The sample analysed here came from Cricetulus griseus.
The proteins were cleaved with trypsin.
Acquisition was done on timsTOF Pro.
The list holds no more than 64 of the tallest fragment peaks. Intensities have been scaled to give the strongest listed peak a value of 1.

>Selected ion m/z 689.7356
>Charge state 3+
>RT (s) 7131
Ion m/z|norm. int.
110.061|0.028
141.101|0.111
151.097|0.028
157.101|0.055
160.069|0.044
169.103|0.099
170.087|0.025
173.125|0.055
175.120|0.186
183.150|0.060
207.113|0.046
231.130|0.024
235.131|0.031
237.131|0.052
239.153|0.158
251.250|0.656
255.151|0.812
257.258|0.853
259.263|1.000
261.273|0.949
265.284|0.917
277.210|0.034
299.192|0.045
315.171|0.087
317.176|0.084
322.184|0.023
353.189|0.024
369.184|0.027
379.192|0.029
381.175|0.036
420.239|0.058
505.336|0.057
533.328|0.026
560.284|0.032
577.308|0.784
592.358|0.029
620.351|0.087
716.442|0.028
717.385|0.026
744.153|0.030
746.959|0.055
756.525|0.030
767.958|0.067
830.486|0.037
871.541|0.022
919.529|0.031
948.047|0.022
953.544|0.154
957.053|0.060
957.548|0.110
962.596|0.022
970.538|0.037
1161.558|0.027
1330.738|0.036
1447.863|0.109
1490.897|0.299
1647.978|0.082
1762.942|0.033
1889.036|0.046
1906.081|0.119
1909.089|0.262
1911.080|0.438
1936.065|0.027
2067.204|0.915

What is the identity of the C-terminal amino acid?
R, that is, arginine.

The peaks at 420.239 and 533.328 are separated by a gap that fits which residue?
The peaks are 113.089 apart, matching leucine or isoleucine (L/I) with residue mass 113.084.

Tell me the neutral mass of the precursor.
2066.185 Da, the result of (m/z minus 1.00728) times 3.

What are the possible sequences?
(+304.21)-DISPLLK(+304.21)DPASFR, probability 0.90

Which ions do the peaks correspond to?
175.120 = y1; 322.184 = y2; 420.239 = b1; 505.336 = a2; 533.328 = b2; 560.284 = y5-NH3; 577.308 = y5; 592.358 = a3; 620.351 = b3; 767.958 = y11^2; 830.486 = b5; 1447.863 = y10; 1490.897 = b8; 1647.978 = y12; 2067.204 = precursor

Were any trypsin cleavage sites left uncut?
1 missed: after K7.

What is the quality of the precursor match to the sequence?
A theoretical m/z of 689.7413 puts the error at -8.3 ppm.

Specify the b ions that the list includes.
b1, b2, b3, b5 and b8.

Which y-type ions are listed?
y1, y2, y5, y10, y11 and y12.